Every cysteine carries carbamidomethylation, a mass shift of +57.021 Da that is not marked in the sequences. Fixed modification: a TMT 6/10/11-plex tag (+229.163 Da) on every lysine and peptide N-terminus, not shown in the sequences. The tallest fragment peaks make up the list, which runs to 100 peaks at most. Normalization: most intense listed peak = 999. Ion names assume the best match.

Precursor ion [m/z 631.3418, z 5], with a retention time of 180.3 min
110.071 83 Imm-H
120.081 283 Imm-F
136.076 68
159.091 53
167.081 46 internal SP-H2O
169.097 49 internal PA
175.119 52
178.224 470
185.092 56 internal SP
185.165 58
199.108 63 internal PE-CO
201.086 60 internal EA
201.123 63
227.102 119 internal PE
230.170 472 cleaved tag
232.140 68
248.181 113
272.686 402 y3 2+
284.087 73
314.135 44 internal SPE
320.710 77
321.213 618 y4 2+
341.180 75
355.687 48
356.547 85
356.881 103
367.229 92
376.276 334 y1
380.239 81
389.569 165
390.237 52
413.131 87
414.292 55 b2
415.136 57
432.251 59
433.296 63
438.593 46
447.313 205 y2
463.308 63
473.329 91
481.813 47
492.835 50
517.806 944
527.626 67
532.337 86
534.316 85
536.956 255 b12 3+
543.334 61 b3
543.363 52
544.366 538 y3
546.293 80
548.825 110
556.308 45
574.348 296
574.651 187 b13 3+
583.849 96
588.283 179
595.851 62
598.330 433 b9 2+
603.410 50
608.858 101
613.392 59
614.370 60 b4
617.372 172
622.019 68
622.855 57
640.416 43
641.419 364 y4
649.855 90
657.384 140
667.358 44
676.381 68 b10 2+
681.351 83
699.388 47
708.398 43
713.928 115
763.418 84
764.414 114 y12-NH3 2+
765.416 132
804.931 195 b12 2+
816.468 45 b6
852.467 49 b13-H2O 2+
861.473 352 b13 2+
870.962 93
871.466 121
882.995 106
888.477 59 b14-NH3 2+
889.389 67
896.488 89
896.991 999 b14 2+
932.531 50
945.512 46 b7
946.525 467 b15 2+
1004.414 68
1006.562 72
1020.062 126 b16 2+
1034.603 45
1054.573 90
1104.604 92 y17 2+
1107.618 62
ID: ALEATTEHIRQELAVFCSPEPPAK
P(correct): 99%
Other candidates: nothing close
Precursor mass error: -0.5 ppm; Intensity explained: 53%; From protein: Talin-1 (Tln1, P26039); Protein positions: 2145-2168; Measured neutral mass: 3151.673 Da

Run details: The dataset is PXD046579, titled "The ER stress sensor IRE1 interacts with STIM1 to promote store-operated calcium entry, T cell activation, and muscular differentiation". Taxonomy: Mus musculus. Experimental condition: strain: mouse embryonic fibroblasts; material: cells; medium: 25 mM glucose medium; extract: Fe-NTA phosphopeptide enrichment; mixed genotypes: IRE1 knockout and IRE1 knockout with IRE1-HA re-expression. Proteins were proteolysed with trypsin. Instrument: Orbitrap Fusion Lumos (fragmentation by HCD).